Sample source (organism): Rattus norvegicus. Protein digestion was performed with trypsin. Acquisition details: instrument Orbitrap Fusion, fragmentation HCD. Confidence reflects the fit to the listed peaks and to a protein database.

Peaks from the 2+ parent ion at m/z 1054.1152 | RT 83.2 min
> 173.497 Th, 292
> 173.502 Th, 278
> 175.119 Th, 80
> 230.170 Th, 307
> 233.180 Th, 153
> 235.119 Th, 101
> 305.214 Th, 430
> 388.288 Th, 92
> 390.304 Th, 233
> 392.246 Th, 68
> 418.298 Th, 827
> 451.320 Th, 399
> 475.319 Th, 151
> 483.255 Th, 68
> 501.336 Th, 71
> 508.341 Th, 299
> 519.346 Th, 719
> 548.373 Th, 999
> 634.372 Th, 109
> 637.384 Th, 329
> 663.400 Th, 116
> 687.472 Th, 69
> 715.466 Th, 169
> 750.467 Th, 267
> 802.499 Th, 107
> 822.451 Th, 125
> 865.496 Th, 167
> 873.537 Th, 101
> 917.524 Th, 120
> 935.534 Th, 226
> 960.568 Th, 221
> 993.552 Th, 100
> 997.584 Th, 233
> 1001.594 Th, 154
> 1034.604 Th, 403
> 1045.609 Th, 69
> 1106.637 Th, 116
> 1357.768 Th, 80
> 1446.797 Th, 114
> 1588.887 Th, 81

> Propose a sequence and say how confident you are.
(+304.21)-LTPVSAQLQDIEGK(+304.21) (99%)

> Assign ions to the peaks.
- b1, 418.298
- b2, 519.346
- whole tag, 305.214
- y1, 451.320
- y3, 637.384
- y2, 508.341
- y4, 750.467
- a1, 390.304
- b4, 715.466
- y5, 865.496
- b7, 1001.594
- y7, 1106.637
- b5, 802.499
- b6, 873.537
- y6, 993.552
- y12, 1588.887
- b10, 1357.768
- b2-H2O, 501.336
- precursor-NH3++, 1045.609
- a4, 687.472
- int. PVSAQ, 483.255

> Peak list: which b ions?
b1, b2, b4, b5, b6, b7 and b10.